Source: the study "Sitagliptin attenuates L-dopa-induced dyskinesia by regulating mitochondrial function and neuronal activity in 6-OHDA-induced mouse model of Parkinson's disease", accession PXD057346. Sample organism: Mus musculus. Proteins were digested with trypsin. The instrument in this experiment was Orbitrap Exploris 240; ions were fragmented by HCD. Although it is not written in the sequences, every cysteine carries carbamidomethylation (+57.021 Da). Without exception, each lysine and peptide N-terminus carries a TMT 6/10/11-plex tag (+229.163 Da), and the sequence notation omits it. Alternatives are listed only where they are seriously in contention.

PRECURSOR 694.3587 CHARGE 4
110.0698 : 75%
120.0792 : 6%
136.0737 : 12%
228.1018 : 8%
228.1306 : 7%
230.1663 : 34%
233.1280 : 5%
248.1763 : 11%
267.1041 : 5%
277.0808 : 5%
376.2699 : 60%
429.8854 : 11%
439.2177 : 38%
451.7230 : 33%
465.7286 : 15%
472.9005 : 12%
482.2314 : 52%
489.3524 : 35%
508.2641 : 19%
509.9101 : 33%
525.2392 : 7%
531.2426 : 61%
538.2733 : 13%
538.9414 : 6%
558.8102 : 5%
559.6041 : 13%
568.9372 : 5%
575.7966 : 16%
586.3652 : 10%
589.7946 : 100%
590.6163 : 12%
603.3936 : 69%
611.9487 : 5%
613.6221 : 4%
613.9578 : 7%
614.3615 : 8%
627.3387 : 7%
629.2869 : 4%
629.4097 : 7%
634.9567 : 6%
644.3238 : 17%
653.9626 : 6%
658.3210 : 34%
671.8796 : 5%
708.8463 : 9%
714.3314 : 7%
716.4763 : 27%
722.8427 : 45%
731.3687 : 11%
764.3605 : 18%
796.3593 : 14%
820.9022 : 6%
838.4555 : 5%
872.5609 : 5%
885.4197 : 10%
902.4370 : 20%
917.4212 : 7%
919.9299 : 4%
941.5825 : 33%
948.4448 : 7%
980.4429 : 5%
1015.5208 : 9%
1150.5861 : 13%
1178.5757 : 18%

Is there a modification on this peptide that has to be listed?
Yes, as follows: oxidation on M11 and dehydration on S14.

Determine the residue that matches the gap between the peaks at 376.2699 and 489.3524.
The two peaks differ by 113.0825; this matches leucine or isoleucine (L/I), residue mass 113.0841.

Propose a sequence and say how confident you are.
- TREGNDLYHEM[+15.9949]IES[-18.0106]GVINLK (confidence 90%)

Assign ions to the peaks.
Imm-H = 110.0698 | Imm-Y = 136.0737 | int IN = 228.1306 | cleaved tag = 230.1663 | int HE = 267.1041 | int EM[+15.9949] = 277.0808 | y1 = 376.2699 | b9+++ = 439.2177 | b6++ = 451.7230 | b10+++ = 482.2314 | y2 = 489.3524 | b7++ = 508.2641 | b11+++ = 531.2426 | b12+++ = 568.9372 | y3-NH3 = 586.3652 | b8++ = 589.7946 | y3 = 603.3936 | b13+++ = 611.9487 | b14+++ = 634.9567 | b15+++ = 653.9626 | b9++ = 658.3210 | b10-NH3++ = 714.3314 | y4 = 716.4763 | b10++ = 722.8427 | b11++ = 796.3593 | y6 = 872.5609 | b6-NH3 = 885.4197 | b6 = 902.4370 | b13++ = 917.4212 | y7 = 941.5825 | b15++ = 980.4429 | b7 = 1015.5208 | a8 = 1150.5861 | b8 = 1178.5757

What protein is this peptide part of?
ATP synthase F(1) complex catalytic subunit beta, mitochondrial (Atp5f1b, P56480), residues 240 to 259.

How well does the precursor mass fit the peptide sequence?
m/z calculated: 694.3691. Resulting error: -15.0 ppm.

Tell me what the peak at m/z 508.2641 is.
At m/z 508.2641 the ion is b7++, which denotes the first 7 residues (TREGNDL), charge 2+.

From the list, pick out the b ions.
b6, b7, b8, b9, b10, b11, b12, b13, b14 and b15.